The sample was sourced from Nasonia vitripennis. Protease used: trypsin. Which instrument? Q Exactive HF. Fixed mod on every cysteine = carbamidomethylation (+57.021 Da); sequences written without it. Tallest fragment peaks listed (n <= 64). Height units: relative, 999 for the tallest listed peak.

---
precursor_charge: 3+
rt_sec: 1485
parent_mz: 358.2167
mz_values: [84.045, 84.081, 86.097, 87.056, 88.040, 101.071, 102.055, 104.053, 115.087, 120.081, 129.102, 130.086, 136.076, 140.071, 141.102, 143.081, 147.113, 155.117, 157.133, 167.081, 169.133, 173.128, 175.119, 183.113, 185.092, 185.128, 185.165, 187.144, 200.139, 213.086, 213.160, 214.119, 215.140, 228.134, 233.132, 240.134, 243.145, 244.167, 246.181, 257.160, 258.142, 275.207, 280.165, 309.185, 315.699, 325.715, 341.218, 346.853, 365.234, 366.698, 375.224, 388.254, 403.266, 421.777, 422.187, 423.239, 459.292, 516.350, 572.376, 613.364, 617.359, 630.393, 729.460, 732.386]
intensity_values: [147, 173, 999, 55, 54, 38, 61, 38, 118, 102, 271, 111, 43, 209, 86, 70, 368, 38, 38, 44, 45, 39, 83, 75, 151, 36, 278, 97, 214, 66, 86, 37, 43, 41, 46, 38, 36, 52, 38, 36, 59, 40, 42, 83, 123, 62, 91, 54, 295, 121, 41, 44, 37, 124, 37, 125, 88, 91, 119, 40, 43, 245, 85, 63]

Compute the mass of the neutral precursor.
It is 1071.628 Da, since (m/z − 1.00728) × 3 gives that value.

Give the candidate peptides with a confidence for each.
ETLVNLQKK, probability 99%

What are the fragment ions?
84.045 (immonium E-H2O), 84.081 (immonium K-NH3), 86.097 (immonium L/I), 87.056 (immonium N), 101.071 (immonium Q), 102.055 (a1), 129.102 (y1-H2O), 130.086 (y1-NH3), 147.113 (y1), 213.086 (b2-H2O), 275.207 (y2), 315.699 (y5^2), 365.234 (y6^2), 403.266 (y3), 421.777 (y7^2), 516.350 (y4), 613.364 (y5-NH3), 630.393 (y5), 729.460 (y6)
Likely also present: NILDNKVEK (3+), giving 228.134 (b2), 341.218 (b3), 375.224 (y3), 617.359 (y5), 732.386 (y6)